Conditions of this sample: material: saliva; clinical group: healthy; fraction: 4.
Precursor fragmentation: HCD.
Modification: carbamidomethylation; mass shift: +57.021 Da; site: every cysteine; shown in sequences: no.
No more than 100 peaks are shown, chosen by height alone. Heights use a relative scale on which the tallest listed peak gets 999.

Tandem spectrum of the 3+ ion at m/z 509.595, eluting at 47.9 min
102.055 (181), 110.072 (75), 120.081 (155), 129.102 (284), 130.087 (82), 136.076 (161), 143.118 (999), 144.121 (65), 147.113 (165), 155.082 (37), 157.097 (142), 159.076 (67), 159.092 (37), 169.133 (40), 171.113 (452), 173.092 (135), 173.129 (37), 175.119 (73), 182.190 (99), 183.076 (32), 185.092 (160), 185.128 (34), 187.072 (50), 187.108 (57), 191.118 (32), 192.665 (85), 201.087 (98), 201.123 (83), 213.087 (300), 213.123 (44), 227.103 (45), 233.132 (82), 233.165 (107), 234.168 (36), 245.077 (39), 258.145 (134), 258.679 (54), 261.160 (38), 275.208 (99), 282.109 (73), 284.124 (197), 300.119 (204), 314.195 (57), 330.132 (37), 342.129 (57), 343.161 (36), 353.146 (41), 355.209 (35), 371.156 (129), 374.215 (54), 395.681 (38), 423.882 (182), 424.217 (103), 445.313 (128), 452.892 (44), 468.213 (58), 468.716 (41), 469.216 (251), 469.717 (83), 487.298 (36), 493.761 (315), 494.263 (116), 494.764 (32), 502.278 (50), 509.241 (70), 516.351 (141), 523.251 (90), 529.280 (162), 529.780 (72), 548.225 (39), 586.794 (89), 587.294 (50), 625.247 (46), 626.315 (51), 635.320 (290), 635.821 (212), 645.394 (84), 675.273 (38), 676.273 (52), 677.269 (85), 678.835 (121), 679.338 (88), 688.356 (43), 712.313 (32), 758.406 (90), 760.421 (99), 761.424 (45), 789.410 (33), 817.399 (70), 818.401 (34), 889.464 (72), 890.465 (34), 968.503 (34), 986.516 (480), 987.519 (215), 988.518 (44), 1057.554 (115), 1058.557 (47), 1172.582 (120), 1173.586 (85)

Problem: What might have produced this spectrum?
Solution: GLSPDAPEDEAGIKK
Reliability: 99%
Close rivals: none

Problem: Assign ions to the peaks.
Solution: 147.113 y1, 275.208 y2, 445.313 y4, 516.351 y5, 258.679 y5²⁺, 645.394 y6, 760.421 y7, 889.464 y8, 986.516 y9, 493.761 y9²⁺, 1057.554 y10, 529.280 y10²⁺, 1172.582 y11, 586.794 y11²⁺, 635.320 y12²⁺, 423.882 y12³⁺, 678.835 y13²⁺, 452.892 y13³⁺, 171.113 b2, 258.145 b3, 129.102 y1-H2O, 130.087 y1-NH3, 314.195 y6-H2O²⁺, 968.503 y9-H2O, 626.315 y12-H2O²⁺, 523.251 b6-H2O, 143.118 a2, 157.097 internal SP-CO, 159.076 internal DA-CO, 173.092 internal EA-CO, 173.129 internal LS-CO, 183.076 internal EA-H2O, 185.092 internal SP, 187.072 internal DA, 201.087 internal EA, 201.123 internal LS, 213.087 internal PD, 227.103 internal PE, 245.077 internal ED, 282.109 internal SPD-H2O, 284.124 internal PDA, 300.119 internal SPD, 342.129 internal PED, 371.156 internal SPDA, 625.247 internal PDAPED, 102.055 immonium E, 144.121 a2 M+1, 424.217 y12³⁺ M+1, 494.263 y9²⁺ M+1, 494.764 y9²⁺ M+2, 529.780 y10²⁺ M+1, 587.294 y11²⁺ M+1, 635.821 y12²⁺ M+1, 679.338 y13²⁺ M+1, 761.424 y7 M+1, 890.465 y8 M+1, 987.519 y9 M+1, 988.518 y9 M+2, 1058.557 y10 M+1, 1173.586 y11 M+1